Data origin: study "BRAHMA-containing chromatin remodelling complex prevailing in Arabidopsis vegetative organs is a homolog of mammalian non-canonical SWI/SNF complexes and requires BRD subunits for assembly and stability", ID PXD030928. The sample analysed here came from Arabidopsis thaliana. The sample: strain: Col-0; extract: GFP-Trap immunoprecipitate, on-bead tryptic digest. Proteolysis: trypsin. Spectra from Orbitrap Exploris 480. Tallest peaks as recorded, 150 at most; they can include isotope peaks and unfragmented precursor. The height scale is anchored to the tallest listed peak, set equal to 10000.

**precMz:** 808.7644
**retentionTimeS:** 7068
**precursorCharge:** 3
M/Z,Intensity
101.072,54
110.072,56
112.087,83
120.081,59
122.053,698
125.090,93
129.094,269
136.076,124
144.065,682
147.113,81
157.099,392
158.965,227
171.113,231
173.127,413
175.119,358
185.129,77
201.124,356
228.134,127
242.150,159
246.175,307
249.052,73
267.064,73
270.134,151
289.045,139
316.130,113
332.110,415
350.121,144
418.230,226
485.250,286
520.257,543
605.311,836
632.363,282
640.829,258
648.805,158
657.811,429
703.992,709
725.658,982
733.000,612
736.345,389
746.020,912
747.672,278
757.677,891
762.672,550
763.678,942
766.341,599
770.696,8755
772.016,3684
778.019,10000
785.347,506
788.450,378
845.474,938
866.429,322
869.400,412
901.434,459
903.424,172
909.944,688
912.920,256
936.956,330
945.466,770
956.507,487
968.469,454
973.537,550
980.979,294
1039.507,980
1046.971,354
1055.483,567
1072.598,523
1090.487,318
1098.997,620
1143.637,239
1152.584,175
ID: no peptide assigned
Observed mass: 2423.271 Da